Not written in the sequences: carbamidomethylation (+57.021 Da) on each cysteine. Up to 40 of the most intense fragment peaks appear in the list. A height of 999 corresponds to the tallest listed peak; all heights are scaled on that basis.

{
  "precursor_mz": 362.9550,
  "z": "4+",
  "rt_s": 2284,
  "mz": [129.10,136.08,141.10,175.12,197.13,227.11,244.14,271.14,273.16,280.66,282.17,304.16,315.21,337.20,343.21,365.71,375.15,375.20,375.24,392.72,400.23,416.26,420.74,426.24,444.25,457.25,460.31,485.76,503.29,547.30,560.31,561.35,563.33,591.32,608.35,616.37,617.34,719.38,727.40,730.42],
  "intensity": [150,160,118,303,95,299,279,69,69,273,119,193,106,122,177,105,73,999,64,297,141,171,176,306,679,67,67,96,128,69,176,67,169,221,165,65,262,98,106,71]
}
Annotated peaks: y(1)+ 175.12, y(2)+ 304.16, y(3)+ 375.20, y(4)+ 617.34, y(5)+ 730.42, y(5)++ 365.71, b(2)+ 244.14, b(3)+ 343.21, b(4)+ 444.25, b(5)+ 591.32, b(6)+ 719.38, y(6)-H2O++ 420.74, b(2)-NH3+ 227.11, b(4)-H2O+ 426.24, a(3)+ 315.21, a(4)+ 416.26, a(5)+ 563.33
What it could be:
- SRVTFQLK[+114.0429]AER [0.99]
Calculated mass: 1447.7896 Da; Error: +0.9 ppm; Matched intensity: 63%; Bonds covered: 9 of 10; Order not fixed by the main ion series: S1-R2

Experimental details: Biological source: Mus musculus. Experimental condition: material: tibialis anterior muscle (pooled); extract: diGly (K-ε-GG) ubiquitin remnant peptide enrichment. The digestion used trypsin. How were the spectra acquired? On Orbitrap Fusion Lumos, using HCD.